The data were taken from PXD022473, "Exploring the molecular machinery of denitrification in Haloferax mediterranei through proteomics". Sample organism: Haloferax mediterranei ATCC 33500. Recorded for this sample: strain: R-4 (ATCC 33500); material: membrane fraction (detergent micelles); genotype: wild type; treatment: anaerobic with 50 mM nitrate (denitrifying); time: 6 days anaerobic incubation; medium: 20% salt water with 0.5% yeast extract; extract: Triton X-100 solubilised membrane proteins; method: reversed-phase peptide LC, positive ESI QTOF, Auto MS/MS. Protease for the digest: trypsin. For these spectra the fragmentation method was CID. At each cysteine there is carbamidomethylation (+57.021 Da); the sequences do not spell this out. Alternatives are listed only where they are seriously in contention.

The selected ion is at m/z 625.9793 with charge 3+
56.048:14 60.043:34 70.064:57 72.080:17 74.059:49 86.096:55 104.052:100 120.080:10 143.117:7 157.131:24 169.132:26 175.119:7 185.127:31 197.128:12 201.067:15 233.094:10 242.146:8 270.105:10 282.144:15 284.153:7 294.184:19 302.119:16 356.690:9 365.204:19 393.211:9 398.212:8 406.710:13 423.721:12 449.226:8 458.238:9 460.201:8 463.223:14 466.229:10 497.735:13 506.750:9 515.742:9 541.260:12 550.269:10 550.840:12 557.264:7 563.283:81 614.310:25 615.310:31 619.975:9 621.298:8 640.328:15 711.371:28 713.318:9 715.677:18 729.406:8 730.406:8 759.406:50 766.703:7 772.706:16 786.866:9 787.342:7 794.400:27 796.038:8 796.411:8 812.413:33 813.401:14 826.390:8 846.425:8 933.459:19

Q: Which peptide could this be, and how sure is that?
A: PPGSTTVATMSSPVPGDFK
Probability correct: 99%
Next best: none in contention

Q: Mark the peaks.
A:
- 104.052: immonium M
- 563.283: y5
- 70.064: immonium P
- 759.406: y7
- 74.059: y1^2+
- 60.043: immonium S
- 812.413: b9
- 711.371: b8
- 794.400: b9-H2O
- 169.132: internal PV-CO
- 933.459: y9
- 294.184: y2
- 72.080: immonium V
- 640.328: b7
- 282.144: y5^2+
- 197.128: internal PV
- 541.260: b6
- 423.721: y8^2+
- 466.229: y4
- 120.080: immonium F
- 233.094: internal TM
- 619.975: precursor-H2O^3+
- 458.238: y9-H2O^2+
- 846.425: y8

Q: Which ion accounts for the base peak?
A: For m/z 104.052, the assignment is immonium M: the immonium ion of methionine.